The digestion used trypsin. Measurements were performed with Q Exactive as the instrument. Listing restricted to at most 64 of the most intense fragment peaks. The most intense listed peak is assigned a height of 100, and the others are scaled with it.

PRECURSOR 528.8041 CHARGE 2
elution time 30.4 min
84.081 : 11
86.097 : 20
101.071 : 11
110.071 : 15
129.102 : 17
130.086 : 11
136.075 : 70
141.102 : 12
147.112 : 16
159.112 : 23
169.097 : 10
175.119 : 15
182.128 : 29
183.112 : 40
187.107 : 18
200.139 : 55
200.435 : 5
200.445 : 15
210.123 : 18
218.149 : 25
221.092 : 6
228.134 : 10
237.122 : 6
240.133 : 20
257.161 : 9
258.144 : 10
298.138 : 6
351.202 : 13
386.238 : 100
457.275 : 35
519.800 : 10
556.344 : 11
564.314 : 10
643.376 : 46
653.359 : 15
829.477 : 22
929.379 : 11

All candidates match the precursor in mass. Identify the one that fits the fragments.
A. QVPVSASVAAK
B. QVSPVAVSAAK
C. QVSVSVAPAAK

C, QVSVSVAPAAK.

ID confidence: 99%
Assignments: immonium K-17 84.08, a1 101.07, y1-18 129.10, y1-17 130.09, int. AP-28 141.10, y1 147.11, int. VS-28 159.11, int. AP 169.10, int. VS 187.11, a2 200.14, b2-18 210.12, y2 218.15, b2 228.13, int. APA 240.13, int. SVA 258.14, b3-17 298.14, y4 386.24, y5 457.28, prec-18^2 519.80, y6 556.34, y7 643.38, b7-18 653.36, y9 829.48